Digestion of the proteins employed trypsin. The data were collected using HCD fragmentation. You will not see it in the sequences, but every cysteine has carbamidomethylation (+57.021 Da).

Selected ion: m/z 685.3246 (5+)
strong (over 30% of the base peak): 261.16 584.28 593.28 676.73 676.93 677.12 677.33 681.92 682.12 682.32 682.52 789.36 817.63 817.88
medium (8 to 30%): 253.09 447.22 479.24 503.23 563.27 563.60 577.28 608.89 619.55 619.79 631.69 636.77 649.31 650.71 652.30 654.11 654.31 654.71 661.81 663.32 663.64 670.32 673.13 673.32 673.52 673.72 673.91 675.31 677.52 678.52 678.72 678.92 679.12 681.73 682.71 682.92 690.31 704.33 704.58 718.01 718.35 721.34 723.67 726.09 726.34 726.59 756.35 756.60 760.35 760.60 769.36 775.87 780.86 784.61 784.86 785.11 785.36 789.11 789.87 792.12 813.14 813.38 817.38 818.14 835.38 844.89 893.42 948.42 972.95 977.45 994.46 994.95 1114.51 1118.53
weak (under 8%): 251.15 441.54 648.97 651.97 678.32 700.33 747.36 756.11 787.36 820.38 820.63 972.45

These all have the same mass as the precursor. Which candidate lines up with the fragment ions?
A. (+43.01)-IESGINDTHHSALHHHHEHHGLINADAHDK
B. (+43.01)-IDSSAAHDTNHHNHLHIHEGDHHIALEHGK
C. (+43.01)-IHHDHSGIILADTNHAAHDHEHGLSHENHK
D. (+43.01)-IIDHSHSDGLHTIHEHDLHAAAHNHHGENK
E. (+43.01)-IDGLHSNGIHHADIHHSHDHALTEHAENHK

The answer is D, (+43.01)-IIDHSHSDGLHTIHEHDLHAAAHNHHGENK.

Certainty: secure
Matched peaks: 261.16 -> y2, 441.54 -> y12^3+, 447.22 -> y4, 479.24 -> y13^3+, 503.23 -> b9^2+, 563.27 -> y15^3+, 563.60 -> y15^3+ 13C, 584.28 -> y5, 593.28 -> y11^2+, 651.97 -> y17^3+, 654.11 -> y29^5+, 654.31 -> y29^5+ 13C, 661.81 -> y12^2+, 681.73 -> prec-H2O^5+, 681.92 -> prec-NH3^5+, 682.12 -> prec-NH3^5+ 13C, 682.32 -> prec-NH3^5+ 13C2, 682.52 -> prec-NH3^5+ 13C3, 718.35 -> y13^2+, 721.34 -> y6, 726.34 -> b13-H2O^2+, 775.87 -> y14^2+, 817.38 -> y7-H2O, 835.38 -> y7, 948.42 -> b8, 972.45 -> y8, 977.45 -> y17^2+, 994.46 -> b17^2+, 1114.51 -> y10, 1118.53 -> b10